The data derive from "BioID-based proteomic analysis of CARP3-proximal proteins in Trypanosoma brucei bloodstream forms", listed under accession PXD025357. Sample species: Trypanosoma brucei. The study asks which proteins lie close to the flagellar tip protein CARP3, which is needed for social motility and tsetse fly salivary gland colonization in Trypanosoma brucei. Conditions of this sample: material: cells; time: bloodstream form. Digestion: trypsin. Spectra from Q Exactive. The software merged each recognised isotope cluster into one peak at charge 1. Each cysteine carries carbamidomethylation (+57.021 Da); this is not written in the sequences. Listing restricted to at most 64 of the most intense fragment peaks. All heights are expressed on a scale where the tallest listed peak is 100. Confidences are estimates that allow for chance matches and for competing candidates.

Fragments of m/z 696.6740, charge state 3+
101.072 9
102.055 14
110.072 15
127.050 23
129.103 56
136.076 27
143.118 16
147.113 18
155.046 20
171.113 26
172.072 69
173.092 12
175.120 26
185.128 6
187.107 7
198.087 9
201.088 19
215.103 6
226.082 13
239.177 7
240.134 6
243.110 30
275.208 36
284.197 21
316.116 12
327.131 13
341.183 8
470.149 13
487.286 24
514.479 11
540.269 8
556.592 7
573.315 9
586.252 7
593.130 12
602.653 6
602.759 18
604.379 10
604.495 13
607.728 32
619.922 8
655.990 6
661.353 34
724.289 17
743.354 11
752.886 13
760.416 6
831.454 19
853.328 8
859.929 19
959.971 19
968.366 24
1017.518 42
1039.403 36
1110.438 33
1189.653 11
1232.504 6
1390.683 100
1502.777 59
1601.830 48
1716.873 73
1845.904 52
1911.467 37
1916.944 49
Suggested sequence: GNAEDVIDEKGEAVSSPDKK
How sure: 0.99
Other candidates: none found
Modified residues: none
Elemental formula: C86H142N24O36
Calculated mass: 2087.0019 Da
Error: -0.8 ppm
Share of listed intensity explained: 56%
Backbone bonds with an ion: 13 of 19
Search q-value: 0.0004
Ion assignments:
  1716.873 y16
  172.072 b2
  1502.777 y14
  129.103 y1-18
  1845.904 y17
  1916.944 y18
  1601.830 y15
  1017.518 y10
  275.208 y2
  661.353 y6
  243.110 b3
  171.113 int. AV
  487.286 y4
  155.046 b2-17
  201.088 int. AE
  831.454 y8
  147.113 y1
  143.118 int. AV-28
  102.055 immonium E
  470.149 b5-17
  226.082 b3-17
  316.116 int. AED
  173.092 int. AE-28
  573.315 y11(2+)
  341.183 int. PDK
  187.107 y3-17(2+)
  586.252 b6
  760.416 y7
  215.103 int. DV